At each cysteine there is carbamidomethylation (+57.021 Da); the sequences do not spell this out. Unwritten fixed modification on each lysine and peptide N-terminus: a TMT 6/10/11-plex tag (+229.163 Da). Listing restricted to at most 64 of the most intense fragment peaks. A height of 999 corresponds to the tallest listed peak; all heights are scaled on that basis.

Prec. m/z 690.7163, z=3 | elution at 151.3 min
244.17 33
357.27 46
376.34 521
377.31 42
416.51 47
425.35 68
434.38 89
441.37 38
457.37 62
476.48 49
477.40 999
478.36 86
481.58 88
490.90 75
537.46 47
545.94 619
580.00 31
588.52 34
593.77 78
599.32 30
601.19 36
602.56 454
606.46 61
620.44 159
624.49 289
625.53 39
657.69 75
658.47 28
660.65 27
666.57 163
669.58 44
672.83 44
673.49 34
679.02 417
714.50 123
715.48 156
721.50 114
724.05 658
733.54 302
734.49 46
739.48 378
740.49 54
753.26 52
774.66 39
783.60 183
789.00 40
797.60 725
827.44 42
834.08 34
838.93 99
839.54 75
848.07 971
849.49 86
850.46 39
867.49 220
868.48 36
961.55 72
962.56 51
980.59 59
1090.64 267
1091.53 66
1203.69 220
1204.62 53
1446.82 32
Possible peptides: {"NLYINNELQDFTK": "99%"}
Calculated monoisotopic mass: 2069.1199 Da
Precursor mass error: +3.5 ppm
Explained intensity: 83%
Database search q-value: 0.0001
Taxon: Homo sapiens
Residues whose order the peaks leave open: N1-L2
Labelled peaks:
| m/z | ion |
|---|---|
| 376.34 | y1 |
| 477.40 | y2 |
| 624.49 | y3 |
| 739.48 | y4 |
| 867.49 | y5 |
| 434.38 | y5^2+ |
| 980.59 | y6 |
| 490.90 | y6^2+ |
| 669.58 | y9^2+ |
| 457.37 | b2 |
| 620.44 | b3 |
| 733.54 | b4 |
| 961.55 | b6 |
| 481.58 | b6^2+ |
| 1090.64 | b7 |
| 545.94 | b7^2+ |
| 1203.69 | b8 |
| 602.56 | b8^2+ |
| 666.57 | b9^2+ |
| 1446.82 | b10 |
| 724.05 | b10^2+ |
| 797.60 | b11^2+ |
| 848.07 | b12^2+ |
| 606.46 | y3-H2O |
| 721.50 | y4-H2O |
| 849.49 | y5-H2O |
| 715.48 | b4-H2O |
| 838.93 | b12-H2O^2+ |
| 377.31 | y1 13C |
| 478.36 | y2 13C |
| 625.53 | y3 13C |
| 734.49 | b4 13C |
| 740.49 | y4 13C |
| 868.48 | y5 13C |
| 962.56 | b6 13C |
| 1091.53 | b7 13C |
| 1204.62 | b8 13C |

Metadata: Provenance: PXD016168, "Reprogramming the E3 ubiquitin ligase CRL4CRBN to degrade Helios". The sample originates from Homo sapiens. Conditions of this sample: run type: fraction series; strain: Jurkat; material: cells; health: T-cell acute lymphoblastic leukemia cell line; time: 4 hours; tmt channels: vehicle (DMSO) x3, ALV1 1 µM, ALV2 1 µM; fraction: 3. Proteins were proteolysed with trypsin. Fragmentation: CID; instrument: Orbitrap Fusion Lumos. Fragments were measured at unit resolution, so match them within 0.5 m/z.